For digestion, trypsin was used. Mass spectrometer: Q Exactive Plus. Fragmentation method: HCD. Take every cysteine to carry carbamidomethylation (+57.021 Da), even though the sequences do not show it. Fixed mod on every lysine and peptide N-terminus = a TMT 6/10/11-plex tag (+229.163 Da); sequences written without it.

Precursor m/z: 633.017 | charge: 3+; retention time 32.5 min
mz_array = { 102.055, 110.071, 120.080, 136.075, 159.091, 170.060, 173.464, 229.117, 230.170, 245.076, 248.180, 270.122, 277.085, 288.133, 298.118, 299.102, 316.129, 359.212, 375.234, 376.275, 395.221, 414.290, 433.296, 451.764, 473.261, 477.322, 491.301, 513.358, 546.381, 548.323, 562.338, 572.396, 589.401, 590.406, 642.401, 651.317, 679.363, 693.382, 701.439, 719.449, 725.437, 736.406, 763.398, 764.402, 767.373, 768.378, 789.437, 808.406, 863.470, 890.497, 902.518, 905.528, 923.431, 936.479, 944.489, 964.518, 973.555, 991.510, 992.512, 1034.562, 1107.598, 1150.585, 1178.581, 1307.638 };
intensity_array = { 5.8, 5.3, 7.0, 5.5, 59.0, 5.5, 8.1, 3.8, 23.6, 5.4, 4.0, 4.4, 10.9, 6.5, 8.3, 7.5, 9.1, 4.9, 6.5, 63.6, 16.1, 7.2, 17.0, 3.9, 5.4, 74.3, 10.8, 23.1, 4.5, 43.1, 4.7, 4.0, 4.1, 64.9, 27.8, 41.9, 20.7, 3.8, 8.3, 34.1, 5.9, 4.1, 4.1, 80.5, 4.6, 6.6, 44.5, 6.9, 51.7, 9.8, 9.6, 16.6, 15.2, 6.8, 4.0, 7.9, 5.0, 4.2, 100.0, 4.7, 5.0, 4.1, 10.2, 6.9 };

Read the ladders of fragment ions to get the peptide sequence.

Taking the precursor at m/z 633.017 with its charge of 3+, we get a neutral mass of 1896.029 Da.

We read the y series from the C-terminus, starting from water plus a proton (19.018):
y1 376.275: +357.257 = K(+229.16)
y2 477.322: +101.047 = T
y3 590.406: +113.084 = L/I
y4 719.449: +129.043 = E
y5 905.528: +186.079 = W
y6 1034.562: +129.034 = E
Final y -> MH+: 862.47 = an unassigned stretch

We read the b series from the N-terminus, starting from a proton (1.007):
b1 359.212: +358.205 = E with the terminal +229.16
b3 651.317: +292.105 = possibly E + Y
b4 764.402: +113.085 = L/I
b5 863.470: +99.068 = V
b6 992.512: +129.042 = E
b7 1178.581: +186.069 = W
b8 1307.638: +129.057 = E
From the final b ion to the whole peptide (MH+ minus water): 571.39 = an unassigned stretch

What the steps support is E{292.105}LVEWELTK; they leave the rest open. Leu and Ile weigh the same, so both are written L.

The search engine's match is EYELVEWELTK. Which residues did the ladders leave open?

YE weighs 292.106, for the gap of 292.105.
Calculated mass 1896.029 Da; observed 1896.029 Da.

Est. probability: 99%
Assignments:
y1	376.275
y2	477.322
y3	590.406
y4	719.449
y5	905.528
y6	1034.562
b1	359.212
b3	651.317
b4	764.402
b5	863.470
b6	992.512
b7	1178.581
b8	1307.638
y3-H2O	572.396
y4-H2O	701.439
a4	736.406
a6	964.518
internal-VE	229.117
internal-EW-CO	288.133
internal-EW-H2O	298.118
internal-EW	316.129
imm(E)	102.055
imm(Y)	136.075
imm(W)	159.091
whole tag	230.170